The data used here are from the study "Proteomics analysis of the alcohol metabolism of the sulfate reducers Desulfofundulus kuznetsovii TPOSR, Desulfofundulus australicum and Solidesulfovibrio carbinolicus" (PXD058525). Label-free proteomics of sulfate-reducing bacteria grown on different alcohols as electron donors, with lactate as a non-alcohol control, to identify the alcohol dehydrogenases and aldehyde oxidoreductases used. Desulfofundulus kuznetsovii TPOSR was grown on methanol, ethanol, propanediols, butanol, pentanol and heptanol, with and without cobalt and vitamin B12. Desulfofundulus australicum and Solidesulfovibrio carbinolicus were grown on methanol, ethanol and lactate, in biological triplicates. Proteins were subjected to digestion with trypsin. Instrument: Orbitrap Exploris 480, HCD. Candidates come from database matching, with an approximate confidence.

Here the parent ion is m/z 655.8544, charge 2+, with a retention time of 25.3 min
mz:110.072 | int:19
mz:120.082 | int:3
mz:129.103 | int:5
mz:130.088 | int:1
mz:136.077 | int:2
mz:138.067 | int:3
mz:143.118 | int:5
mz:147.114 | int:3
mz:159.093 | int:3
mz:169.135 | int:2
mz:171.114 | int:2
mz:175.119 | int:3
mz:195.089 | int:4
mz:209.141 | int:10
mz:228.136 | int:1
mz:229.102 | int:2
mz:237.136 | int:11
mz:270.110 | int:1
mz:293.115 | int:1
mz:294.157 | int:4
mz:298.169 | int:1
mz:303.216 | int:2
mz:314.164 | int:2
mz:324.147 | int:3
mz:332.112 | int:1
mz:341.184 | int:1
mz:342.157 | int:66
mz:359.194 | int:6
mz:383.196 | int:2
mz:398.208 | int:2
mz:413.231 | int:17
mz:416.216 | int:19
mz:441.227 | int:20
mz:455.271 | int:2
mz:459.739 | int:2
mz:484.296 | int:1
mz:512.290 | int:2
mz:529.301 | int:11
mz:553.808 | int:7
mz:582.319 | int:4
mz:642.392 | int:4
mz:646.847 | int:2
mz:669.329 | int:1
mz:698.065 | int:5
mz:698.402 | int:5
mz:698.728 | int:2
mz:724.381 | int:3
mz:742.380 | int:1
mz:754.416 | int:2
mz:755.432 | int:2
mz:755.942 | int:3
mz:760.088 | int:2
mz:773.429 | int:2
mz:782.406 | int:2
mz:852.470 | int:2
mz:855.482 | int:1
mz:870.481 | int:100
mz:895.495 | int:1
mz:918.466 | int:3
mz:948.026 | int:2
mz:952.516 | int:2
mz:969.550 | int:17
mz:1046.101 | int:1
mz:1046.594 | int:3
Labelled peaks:
147.114  y1 +K
359.194  y3 +PD
416.216  y4 +G
529.301  y5 +L
642.392  y6 +I
773.429  y7 +M
870.481  y8 +P
969.550  y9 +V
553.808  y10^2 +H
582.319  y11^2 +G
342.157  b3 +FGH
441.227  b4 +V
782.406  b7 +PMI
895.495  b8 +L
952.516  b9 +G
129.103  y1-H2O
130.088  y1-NH3
341.184  y3-H2O
398.208  y4-H2O
852.470  y8-H2O
324.147  b3-H2O
314.164  a3
413.231  a4
754.416  a7
646.847  precursor-H2O^2
143.118  int. LG-CO
171.114  int. LG
195.089  int. GH
209.141  int. HV-CO
229.102  int. PM
237.136  int. HV
270.110  int. GPD
294.157  int. GHV
383.196  int. LGPD
455.271  int. PMIL
512.290  int. PMILG
110.072  immonium H
120.082  immonium F
Plausible peptides:
#1 FGHVPMILGPDK | 99%
Monoisotopic mass: 1309.6853 Da; Precursor error: +6.8 ppm; Bond coverage: 10 of 11; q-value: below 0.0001; Protein: Glutamate--tRNA ligase (gltX, A0A4P6HHH1); Order not shown by the fragments: P10-D11